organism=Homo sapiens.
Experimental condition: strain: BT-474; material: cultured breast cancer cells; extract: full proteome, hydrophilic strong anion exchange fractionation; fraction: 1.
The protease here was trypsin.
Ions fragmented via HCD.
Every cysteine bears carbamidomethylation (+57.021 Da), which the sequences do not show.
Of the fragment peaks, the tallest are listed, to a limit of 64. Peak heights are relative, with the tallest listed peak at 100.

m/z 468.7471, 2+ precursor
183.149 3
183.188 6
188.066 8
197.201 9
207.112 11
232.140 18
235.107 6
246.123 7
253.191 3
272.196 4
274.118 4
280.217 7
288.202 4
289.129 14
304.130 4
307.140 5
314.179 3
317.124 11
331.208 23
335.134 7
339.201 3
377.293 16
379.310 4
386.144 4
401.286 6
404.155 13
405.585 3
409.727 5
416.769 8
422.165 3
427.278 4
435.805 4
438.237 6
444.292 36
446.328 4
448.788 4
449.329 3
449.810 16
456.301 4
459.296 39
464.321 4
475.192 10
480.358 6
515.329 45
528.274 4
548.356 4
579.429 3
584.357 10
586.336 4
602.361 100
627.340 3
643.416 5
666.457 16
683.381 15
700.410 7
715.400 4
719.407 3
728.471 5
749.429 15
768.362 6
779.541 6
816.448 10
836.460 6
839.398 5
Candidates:
1. [Carbamyl]-GSFSALVGR | firm, 99%
Molecular formula: C40H65N13O13
Calculated mass: 935.4825 Da
Share of listed intensity explained: 51%
Bond coverage: 7 of 8
Protein: Cullin-4A (CUL4A, Q13619)
Position in protein: 9-17
Explained peaks: 188.066 is b2, 207.112 is SF-CO internal, 232.140 is y2, 235.107 is SF internal, 307.140 is a3, 314.179 is y3-NH3, 317.124 is b3-H2O, 331.208 is y3, 335.134 is b3, 404.155 is b4-H2O, 409.727 is y8-H2O++, 422.165 is b4, 444.292 is y4, 475.192 is b5-H2O, 515.329 is y5, 602.361 is y6, 749.429 is y7, 836.460 is y8